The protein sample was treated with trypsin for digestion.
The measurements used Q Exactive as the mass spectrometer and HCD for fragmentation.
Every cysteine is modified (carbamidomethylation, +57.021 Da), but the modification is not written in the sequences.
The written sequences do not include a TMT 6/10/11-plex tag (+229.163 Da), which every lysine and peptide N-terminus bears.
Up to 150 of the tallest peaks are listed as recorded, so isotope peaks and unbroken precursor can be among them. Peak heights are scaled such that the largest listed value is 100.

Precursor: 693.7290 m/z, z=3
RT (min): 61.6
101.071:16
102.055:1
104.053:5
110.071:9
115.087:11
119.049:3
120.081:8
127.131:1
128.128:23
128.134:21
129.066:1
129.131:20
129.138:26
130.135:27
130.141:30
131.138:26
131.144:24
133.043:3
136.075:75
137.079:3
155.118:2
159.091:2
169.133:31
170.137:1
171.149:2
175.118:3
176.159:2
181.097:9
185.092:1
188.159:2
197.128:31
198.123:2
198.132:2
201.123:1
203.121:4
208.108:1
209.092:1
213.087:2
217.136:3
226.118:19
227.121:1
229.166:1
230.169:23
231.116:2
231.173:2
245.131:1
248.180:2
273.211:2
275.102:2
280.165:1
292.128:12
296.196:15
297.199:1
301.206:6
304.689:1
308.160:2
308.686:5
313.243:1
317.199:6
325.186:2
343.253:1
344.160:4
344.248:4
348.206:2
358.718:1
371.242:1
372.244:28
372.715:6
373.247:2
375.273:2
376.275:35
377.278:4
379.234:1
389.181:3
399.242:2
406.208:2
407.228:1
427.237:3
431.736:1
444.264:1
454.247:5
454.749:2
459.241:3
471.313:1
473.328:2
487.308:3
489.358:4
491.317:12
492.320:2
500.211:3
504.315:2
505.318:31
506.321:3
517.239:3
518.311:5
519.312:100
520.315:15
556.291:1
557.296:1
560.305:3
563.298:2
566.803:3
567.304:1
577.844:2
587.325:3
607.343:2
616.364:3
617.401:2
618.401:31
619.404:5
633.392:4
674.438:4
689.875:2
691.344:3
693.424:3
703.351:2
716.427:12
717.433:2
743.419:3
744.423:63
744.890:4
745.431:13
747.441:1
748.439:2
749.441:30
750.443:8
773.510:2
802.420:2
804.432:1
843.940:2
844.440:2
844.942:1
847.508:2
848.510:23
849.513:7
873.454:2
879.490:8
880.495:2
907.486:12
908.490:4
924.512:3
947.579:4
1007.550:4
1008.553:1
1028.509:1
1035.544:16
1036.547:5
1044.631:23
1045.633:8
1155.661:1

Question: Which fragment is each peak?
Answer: 376.275: y1, 505.318: y2, 618.401: y3, 749.441: y4, 848.510: y5, 947.579: y6, 1044.631: y7, 301.206: b1, 372.244: b2, 519.312: b3, 616.364: b4, 744.423: b5, 907.486: b6, 1035.544: b7, 487.308: y2-H2O, 1155.661: y8-NH3, 577.844: y8-H2O++, 273.211: a1, 344.248: a2, 491.317: a3, 716.427: a5, 879.490: a6, 1007.550: a7, 169.133: internal PV-CO, 197.128: internal PV, 198.123: internal PQ-CO, 203.121: internal VM-CO, 217.136: internal ML-CO, 226.118: internal PQ, 231.116: internal VM, 245.131: internal ML, 292.128: internal QY, 296.196: internal PVV, 325.186: internal QPV, 389.181: internal PQY, 427.237: internal PVVM, 517.239: internal PQYQ, 101.071: imm Q, 102.055: imm E, 104.053: imm M, 120.081: imm F, 136.075: imm Y, 230.169: intact tag, 127.131: reporter, 128.128: reporter, 128.134: reporter, 129.131: reporter, 129.138: reporter, 130.135: reporter, 130.141: reporter, 131.138: reporter, 131.144: reporter, 137.079: imm Y M+1, 170.137: internal PV-CO M+1, 198.132: internal PV M+1, 227.121: internal PQ M+1, 231.173: intact tag M+1, 297.199: internal PVV M+1, 373.247: b2 M+1, 377.278: y1 M+1, 492.320: a3 M+1, 506.321: y2 M+1, 520.315: b3 M+1, 619.404: y3 M+1, 717.433: a5 M+1, 745.431: b5 M+1, 750.443: y4 M+1, 849.513: y5 M+1, 880.495: a6 M+1, 908.490: b6 M+1, 1008.553: a7 M+1, 1036.547: b7 M+1, 1045.633: y7 M+1

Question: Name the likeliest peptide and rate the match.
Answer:
- AAFPQYQPVVMLEK, high
Another precursor seems to contribute: AVCMLSNTTAVAEAWAR [z=3] - 175.118: y1, 560.305: b3, 691.344: b4, 703.351: y6, 802.420: y7, 804.432: b5, 873.454: y8